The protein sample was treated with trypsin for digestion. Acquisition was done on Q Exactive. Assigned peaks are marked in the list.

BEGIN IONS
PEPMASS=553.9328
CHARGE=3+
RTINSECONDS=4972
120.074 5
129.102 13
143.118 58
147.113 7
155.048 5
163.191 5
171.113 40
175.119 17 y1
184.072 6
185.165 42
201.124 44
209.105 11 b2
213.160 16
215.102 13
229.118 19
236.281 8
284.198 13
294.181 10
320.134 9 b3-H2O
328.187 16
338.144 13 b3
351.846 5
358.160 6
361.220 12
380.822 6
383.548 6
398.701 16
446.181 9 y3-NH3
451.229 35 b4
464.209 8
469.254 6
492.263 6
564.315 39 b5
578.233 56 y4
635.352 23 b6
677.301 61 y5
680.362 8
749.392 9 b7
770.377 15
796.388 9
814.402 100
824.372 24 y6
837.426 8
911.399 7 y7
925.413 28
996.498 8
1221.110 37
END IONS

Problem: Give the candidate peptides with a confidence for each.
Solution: HAELIANSFVDQC(+57.02)R 0.99